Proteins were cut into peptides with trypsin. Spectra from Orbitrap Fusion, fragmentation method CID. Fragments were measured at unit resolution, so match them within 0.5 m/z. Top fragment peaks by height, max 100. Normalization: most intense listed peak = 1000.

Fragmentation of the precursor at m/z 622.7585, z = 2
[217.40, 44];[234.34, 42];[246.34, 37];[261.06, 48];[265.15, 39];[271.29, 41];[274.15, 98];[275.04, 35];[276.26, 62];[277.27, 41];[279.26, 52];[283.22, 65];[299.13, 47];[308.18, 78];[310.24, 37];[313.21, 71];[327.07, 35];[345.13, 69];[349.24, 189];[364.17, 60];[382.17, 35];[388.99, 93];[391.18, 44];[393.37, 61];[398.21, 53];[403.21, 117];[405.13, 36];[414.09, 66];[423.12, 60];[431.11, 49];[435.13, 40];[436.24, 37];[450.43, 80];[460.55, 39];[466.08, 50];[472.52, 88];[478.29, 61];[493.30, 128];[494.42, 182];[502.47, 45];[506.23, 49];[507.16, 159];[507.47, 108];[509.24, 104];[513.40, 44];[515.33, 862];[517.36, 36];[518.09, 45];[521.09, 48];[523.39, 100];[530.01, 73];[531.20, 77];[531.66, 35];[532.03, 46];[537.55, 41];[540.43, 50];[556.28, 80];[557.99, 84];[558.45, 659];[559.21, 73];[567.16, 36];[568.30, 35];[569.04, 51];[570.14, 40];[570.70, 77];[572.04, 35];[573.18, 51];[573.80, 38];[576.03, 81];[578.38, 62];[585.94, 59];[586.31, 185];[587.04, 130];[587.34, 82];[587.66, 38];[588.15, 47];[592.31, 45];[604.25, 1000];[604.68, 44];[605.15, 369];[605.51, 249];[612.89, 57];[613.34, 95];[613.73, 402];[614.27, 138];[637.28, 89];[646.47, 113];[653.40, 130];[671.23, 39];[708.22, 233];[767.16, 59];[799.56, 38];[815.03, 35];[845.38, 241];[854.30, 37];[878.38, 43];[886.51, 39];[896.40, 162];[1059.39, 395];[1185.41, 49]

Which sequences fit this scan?
GKYENC(+57.02)GC(+57.02)TR [very high]

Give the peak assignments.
[(276.26, "y2"), (349.24, "b3"), (436.24, "y3"), (478.29, "b4"), (493.30, "y4"), (592.31, "b5"), (613.73, "precursor-H2O²⁺"), (653.40, "y5"), (878.38, "y7-H2O"), (896.40, "y7"), (1059.39, "y8")]